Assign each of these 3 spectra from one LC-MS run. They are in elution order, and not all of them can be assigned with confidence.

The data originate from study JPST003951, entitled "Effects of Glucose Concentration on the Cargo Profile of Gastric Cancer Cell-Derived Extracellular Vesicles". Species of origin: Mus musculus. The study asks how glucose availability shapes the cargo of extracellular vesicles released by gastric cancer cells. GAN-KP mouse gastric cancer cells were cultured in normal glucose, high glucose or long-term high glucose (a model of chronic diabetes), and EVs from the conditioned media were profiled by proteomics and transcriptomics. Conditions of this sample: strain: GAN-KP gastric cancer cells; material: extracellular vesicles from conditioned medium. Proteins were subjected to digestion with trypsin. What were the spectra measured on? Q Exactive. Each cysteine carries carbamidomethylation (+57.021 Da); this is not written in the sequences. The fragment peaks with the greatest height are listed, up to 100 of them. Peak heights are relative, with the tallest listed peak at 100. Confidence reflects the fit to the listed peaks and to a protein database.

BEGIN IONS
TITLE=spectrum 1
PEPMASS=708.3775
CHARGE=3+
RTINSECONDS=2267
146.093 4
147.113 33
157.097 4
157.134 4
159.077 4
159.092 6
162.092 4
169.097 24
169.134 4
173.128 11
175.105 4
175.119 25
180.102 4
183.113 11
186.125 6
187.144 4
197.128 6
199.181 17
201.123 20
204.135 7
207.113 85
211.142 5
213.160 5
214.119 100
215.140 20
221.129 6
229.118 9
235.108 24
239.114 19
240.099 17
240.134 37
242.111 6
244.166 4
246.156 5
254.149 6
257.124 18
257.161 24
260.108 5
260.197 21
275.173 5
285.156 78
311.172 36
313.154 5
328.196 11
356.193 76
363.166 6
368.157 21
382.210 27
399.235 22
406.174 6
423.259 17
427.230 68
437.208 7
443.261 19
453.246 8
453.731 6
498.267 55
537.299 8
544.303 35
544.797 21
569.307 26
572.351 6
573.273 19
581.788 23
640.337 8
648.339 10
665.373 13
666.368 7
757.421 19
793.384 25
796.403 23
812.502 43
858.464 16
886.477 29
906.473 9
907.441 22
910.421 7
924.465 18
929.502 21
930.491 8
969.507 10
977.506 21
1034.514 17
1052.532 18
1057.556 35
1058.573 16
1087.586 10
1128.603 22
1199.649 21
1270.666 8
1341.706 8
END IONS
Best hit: AAAAAAAAAAAAAAAGAAGKETPAAGK 0.99
Mods: none
Molecular formula: C89H151N29O31
Precursor mass error: -1.1 ppm
Stretches of unproven order: G16-A17, G19-E21, P23-A24
Assigned peaks: 147.113 = y1, 204.135 = y2, 275.173 = y3, 443.261 = y5, 544.303 = y6, 858.464 = y9, 929.502 = y10, 1057.556 = y12, 1128.603 = y13, 1199.649 = y14, 1270.666 = y15, 1341.706 = y16, 214.119 = b3, 285.156 = b4, 356.193 = b5, 427.230 = b6, 498.267 = b7, 569.307 = b8, 640.337 = b9, 257.161 = y3-H2O, 328.196 = y4-H2O, 906.473 = b13-H2O, 977.506 = b14-H2O, 186.125 = a3, 399.235 = a6, 169.097 = int(PA), 240.134 = int(PAA), 257.124 = int(GAAG)

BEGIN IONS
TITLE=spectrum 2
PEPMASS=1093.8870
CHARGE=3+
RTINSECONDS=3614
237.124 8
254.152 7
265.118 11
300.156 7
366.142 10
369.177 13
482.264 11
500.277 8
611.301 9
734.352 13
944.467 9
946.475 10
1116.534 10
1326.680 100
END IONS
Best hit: AEVSIQNNKDGTYAVTYVPLTAGMYTLTMK 0.60
Assigned peaks: 944.467 = y8, 1116.534 = y10, 1326.680 = y12, 300.156 = b3, 500.277 = b5, 369.177 = b4-H2O, 482.264 = b5-H2O, 611.301 = b6-NH3, 237.124 = int(TY-CO), 265.118 = int(TY)

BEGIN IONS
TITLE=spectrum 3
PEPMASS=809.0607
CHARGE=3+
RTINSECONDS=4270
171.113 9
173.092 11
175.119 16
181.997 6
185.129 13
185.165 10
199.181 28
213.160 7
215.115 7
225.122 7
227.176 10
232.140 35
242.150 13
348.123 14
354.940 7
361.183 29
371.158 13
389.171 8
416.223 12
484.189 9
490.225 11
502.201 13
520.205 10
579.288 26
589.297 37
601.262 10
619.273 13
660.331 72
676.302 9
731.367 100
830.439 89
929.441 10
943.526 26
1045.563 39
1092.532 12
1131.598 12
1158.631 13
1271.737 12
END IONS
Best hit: TASEMVLADDNFSTIVAAVEEGR 0.99
Mods: none
Molecular formula: C102H165N27O39S
Precursor mass error: +5.1 ppm
Stretches of unproven order: T1-A2, S3-E4, L7-F12, S13-T14
Assigned peaks: 175.119 = y1, 232.140 = y2, 361.183 = y3, 490.225 = y4, 589.297 = y5, 660.331 = y6, 731.367 = y7, 830.439 = y8, 943.526 = y9, 1131.598 = y11, 173.092 = b2, 389.171 = b4, 520.205 = b5, 619.273 = b6, 215.115 = y2-NH3, 371.158 = b4-H2O, 502.201 = b5-H2O, 601.262 = b6-H2O, 171.113 = int(VA), 185.129 = int(LA), 185.165 = int(VL-CO), 213.160 = int(VL), 242.150 = int(VAA), 348.123 = int(SEM)